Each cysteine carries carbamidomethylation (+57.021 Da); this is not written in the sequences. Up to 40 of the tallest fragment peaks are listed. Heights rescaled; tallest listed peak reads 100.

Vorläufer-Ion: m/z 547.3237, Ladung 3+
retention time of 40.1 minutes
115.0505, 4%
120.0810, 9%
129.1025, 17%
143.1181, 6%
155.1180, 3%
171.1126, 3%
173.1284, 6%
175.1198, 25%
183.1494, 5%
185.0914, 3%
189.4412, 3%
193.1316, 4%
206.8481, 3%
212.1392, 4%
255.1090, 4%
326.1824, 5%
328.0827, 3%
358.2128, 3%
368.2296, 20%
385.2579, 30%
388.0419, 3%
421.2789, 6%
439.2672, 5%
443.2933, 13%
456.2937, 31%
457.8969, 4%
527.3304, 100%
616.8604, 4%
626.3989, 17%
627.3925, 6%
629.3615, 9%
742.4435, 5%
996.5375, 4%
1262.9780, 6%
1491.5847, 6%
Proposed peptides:
1. KTQTIGIGGGTVAAPLR (99%)
Formula: C71H126N22O22 | Calculated monoisotopic mass: 1638.9417 Da | Error: +4.6 ppm | Cleavages seen: 8 of 16 | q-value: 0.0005 | Precursor neutral mass: 1638.949 Da | Residues the ladder does not order: K1-Q3, T4-G6, G8-T11, P15-L16
Peak assignments:
527.33: y5+
456.29: y4+
385.26: y3+
175.12: y1+
368.23: y3-NH3+
626.40: y6+
629.36: b6+
143.12: internal-IG-CO
742.44: b7+
439.27: y4-NH3+
115.05: internal-GG
193.13: y3++
212.14: b2-H2O+
358.21: b3+
171.11: internal-IG

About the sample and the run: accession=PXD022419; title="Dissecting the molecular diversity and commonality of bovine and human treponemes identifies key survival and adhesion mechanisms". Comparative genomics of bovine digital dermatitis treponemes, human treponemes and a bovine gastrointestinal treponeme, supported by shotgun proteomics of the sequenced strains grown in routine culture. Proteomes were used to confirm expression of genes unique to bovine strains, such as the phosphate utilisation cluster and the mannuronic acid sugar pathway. Experimental condition: material: cell pellet. The enzyme used for digestion was trypsin. Acquisition was done on Q Exactive.